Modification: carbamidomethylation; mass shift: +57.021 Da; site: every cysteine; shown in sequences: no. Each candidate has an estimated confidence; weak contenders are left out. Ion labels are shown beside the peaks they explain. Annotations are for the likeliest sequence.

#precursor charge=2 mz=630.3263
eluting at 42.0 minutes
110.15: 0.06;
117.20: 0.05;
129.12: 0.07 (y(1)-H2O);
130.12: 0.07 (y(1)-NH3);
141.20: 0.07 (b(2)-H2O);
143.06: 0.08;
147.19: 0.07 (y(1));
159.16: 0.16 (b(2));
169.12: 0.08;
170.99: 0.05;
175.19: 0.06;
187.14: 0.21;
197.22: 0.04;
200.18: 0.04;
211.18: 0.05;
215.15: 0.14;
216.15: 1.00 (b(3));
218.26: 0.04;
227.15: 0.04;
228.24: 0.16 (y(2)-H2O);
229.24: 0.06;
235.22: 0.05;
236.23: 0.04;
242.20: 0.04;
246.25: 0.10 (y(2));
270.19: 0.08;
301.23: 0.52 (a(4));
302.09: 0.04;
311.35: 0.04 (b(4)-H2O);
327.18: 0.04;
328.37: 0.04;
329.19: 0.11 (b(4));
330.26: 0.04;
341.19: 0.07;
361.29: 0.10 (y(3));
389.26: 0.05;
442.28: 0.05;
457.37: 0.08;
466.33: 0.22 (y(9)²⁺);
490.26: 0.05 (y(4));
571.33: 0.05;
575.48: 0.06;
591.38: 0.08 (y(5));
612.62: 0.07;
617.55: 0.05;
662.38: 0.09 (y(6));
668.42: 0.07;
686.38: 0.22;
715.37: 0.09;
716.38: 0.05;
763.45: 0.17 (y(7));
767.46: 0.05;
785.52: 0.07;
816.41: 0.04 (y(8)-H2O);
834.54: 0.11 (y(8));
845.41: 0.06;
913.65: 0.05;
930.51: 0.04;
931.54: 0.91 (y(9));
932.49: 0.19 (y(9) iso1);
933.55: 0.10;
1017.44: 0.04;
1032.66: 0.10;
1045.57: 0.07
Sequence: TGGLPATATEDVK
ID confidence: 99%
Also possible: none in contention
PTMs: none; Elemental formula: C53H90N14O21; Intensity explained: 60%; Termini: one end was not made by the enzyme

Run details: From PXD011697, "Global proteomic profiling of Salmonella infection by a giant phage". The sample: organism: Salmonella enterica serovar Typhimurium; material: cells; medium: M9CA medium with glucose. The proteins had been digested by trypsin. Tandem mass spectra were obtained on Orbitrap Fusion Lumos. MS2 resolution: low (0.5 m/z tolerance).